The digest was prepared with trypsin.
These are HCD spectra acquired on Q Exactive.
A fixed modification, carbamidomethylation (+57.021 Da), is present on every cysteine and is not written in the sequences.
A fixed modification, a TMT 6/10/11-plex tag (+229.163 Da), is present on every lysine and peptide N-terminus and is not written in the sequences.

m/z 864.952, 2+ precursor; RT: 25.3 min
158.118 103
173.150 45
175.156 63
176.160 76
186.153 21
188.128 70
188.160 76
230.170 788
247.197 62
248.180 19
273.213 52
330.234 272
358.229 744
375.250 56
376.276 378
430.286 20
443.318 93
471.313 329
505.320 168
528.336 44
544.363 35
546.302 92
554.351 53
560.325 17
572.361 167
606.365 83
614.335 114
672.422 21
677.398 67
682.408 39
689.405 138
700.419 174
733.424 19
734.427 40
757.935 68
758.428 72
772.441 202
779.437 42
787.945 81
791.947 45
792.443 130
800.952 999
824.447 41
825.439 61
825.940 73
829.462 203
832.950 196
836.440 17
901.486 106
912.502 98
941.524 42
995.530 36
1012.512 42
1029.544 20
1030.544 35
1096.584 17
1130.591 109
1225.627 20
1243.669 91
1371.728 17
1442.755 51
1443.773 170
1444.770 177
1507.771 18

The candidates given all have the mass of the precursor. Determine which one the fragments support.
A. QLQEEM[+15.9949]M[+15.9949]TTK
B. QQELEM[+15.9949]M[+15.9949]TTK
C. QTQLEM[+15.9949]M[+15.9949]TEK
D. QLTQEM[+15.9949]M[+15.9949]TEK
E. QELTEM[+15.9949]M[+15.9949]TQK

The answer is QLTQEM[+15.9949]M[+15.9949]TEK, option D.

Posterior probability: 99%
Ions assigned: cleaved tag 230.170 | a1 330.234 | b1 358.229 | y1 376.276 | a2 443.318 | b2 471.313 | y2 505.320 | a3 544.363 | b3-18 554.351 | b3 572.361 | y3 606.365 | a4 672.422 | b4-18 682.408 | y4-64 689.405 | b4 700.419 | b5 829.462 | parent-64(2+) 832.950 | y5-64 836.440 | b6-64 912.502